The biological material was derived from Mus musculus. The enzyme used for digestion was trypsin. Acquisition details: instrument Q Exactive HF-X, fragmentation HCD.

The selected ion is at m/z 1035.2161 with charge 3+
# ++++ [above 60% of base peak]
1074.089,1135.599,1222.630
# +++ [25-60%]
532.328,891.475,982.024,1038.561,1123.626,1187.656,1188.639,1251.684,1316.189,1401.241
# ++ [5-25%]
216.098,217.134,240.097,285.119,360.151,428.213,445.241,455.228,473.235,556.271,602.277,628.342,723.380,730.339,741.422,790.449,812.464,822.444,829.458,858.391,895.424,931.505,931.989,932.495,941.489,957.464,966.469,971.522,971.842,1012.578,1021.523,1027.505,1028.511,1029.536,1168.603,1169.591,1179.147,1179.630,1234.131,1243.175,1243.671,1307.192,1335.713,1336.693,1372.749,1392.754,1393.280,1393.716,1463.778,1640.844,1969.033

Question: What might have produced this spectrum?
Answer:
* SSQGLEQQVAITRLEQISPFPFDLIMR (prob. 0.99)

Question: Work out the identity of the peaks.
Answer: internal-SQ at 216.10; b3-H2O+ at 285.12; b4+ at 360.15; internal-QGLE at 428.21; a5+ at 445.24; b5-H2O+ at 455.23; b5+ at 473.24; y4+ at 532.33; b6+ at 602.28; y12-H2O++ at 723.38; b7+ at 730.34; b8+ at 858.39; y7+ at 891.48; y15++ at 931.51; b17-H2O++ at 932.50; b17++ at 941.49; b9+ at 957.46; y16++ at 982.02; y8-NH3+ at 1021.52; b10+ at 1028.51; prec-NH3+++ at 1029.54; y8+ at 1038.56; y18++ at 1074.09; y19++ at 1123.63; y9+ at 1135.60; y20-NH3++ at 1179.15; y20++ at 1187.66; y10+ at 1222.63; y21-NH3++ at 1243.18; y21-NH3++ iso1 at 1243.67; y21++ at 1251.68; y22-H2O++ at 1307.19; y22++ at 1316.19; y11+ at 1335.71; y23++ at 1372.75; y24-NH3++ at 1392.75; y24++ at 1401.24; y12+ at 1463.78; b15+ at 1640.84; b18+ at 1969.03

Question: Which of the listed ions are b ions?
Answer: b4, b5, b6, b7, b8, b9, b10, b15, b17 and b18.

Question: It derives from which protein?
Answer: 2-oxoglutarate dehydrogenase-like, mitochondrial (Ogdhl, E9Q7L0), residues 922 to 948.

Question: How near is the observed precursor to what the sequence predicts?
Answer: Since the calculated m/z is 1035.2130, the error works out to +3.0 ppm.